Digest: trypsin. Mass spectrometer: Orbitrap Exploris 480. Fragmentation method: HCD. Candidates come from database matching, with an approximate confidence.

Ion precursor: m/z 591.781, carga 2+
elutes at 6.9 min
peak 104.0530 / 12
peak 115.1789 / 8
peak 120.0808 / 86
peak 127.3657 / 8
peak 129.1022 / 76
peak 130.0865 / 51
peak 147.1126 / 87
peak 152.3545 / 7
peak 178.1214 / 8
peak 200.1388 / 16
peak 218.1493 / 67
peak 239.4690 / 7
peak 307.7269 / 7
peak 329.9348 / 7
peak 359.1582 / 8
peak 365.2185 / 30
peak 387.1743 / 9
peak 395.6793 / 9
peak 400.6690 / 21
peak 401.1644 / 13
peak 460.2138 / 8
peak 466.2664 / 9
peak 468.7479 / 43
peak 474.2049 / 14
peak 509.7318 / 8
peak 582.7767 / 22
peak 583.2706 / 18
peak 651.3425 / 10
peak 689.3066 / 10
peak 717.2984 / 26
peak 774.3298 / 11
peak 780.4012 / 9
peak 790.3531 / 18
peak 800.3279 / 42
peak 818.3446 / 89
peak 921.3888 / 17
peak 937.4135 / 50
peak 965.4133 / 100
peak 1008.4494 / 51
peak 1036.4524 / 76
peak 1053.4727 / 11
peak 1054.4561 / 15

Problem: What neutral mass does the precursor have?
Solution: 1181.547 Da, obtained as 2 × (m/z − 1.00728).

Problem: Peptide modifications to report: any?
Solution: None to report.

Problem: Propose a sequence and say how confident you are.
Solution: MDRENATFAK
Confidence: firm, 99%

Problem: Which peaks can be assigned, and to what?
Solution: 104.0530 (immonium M); 120.0808 (immonium F); 129.1022 (y1-H2O); 130.0865 (y1-NH3); 147.1126 (y1); 200.1388 (y2-H2O); 218.1493 (y2); 365.2185 (y3); 400.6690 (b7-H2O++); 401.1644 (b7-NH3++); 466.2664 (y4); 468.7479 (y8++); 474.2049 (b8-H2O++); 582.7767 (precursor-H2O++); 583.2706 (precursor-NH3++); 651.3425 (y6); 689.3066 (a6); 717.2984 (b6); 790.3531 (a7); 800.3279 (b7-H2O); 818.3446 (b7); 937.4135 (a8); 965.4133 (b8); 1008.4494 (a9); 1036.4524 (b9)

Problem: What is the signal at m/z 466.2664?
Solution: m/z 466.2664 is identified as y4, representing the last 4 residues (TFAK), charge 1+.

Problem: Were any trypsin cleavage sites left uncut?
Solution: Missed after R3; count 1.

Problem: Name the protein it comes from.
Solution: Elongation factor G (fusA, A0A4P9CBN8), residues 136 to 145.

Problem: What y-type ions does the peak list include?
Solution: y1, y2, y3, y4, y6 and y8.